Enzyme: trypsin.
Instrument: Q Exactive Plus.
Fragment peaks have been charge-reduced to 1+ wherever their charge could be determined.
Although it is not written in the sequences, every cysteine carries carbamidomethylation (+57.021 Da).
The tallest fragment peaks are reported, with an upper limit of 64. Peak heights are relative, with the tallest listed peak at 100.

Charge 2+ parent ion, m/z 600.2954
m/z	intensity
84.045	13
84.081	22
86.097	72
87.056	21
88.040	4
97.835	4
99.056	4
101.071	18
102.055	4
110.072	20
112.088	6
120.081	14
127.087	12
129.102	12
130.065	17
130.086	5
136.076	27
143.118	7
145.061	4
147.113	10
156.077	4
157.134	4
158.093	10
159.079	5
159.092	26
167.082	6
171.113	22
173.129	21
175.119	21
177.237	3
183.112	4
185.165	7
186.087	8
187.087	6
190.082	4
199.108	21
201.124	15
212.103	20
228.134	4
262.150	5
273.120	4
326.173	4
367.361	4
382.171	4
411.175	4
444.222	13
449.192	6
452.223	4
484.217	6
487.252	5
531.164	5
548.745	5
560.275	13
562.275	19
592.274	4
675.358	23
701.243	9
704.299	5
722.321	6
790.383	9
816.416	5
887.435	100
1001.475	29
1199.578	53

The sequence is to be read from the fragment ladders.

Precursor m/z 600.2954, charge 2+, neutral mass 1198.576 Da.

y series read C-terminus first; origin at water plus a proton (19.018):
y1 175.119: +156.101 = R
y3 449.192: +274.073 = a mass that would fit C(+57.02) + N
y4 562.275: +113.083 = L/I
y5 675.358: +113.083 = L/I
y6 790.383: +115.025 = D
y7 887.435: +97.052 = P
y8 1001.475: +114.040 = N
Interval from the last y ion to the full peptide (MH+): 198.11 = a mass that would fit P + T

What the steps support is (198.11 Da)NPDLL(274.073 Da)R; they leave the rest open. L stands for leucine or isoleucine, which have the same mass.

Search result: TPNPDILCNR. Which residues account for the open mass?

198.11: TP, 198.100 by calculation
274.073: C[Carbamidomethyl]N, 274.074 by calculation
Whole peptide: calculated 1198.576 Da, measured 1198.576.

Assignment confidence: 0.99
Peaks accounted for: 175.119 y_1, 449.192 y_3, 562.275 y_4, 675.358 y_5, 790.383 y_6, 887.435 y_7, 444.222 y_7++, 1001.475 y_8, 199.108 b_2, 158.093 y_1-NH3, 171.113 a_2, 1199.578 precursor, 212.103 internal-PN, 86.097 immonium L/I, 87.056 immonium N, 88.040 immonium D, 112.088 immonium R-NH3